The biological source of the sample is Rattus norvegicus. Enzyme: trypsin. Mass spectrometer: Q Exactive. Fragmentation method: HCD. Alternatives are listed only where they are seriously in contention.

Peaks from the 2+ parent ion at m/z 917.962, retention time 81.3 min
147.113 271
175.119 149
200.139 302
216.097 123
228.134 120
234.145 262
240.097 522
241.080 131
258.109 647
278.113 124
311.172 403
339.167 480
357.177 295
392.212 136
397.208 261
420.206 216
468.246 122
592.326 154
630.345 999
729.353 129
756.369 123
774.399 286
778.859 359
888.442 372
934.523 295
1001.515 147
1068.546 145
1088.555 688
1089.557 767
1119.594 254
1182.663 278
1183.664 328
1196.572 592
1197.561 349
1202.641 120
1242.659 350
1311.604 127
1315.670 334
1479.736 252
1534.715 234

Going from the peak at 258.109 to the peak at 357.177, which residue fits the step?
Taking the difference yields 99.068, in agreement with valine (V), residue mass 99.068.

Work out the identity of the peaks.
147.11 -> y1, 200.14 -> internal QV-CO, 228.13 -> internal QV, 234.15 -> y2, 240.10 -> b2-H2O, 241.08 -> b2-NH3, 258.11 -> b2, 278.11 -> internal YN, 339.17 -> b3-H2O, 357.18 -> b3, 397.21 -> internal PLAD, 420.21 -> y4, 630.35 -> y6, 729.35 -> b6-H2O, 774.40 -> y8, 888.44 -> y9, 1088.56 -> y11, 1089.56 -> y11 iso1

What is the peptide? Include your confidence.
EQVYNISINGSPLADSK 99%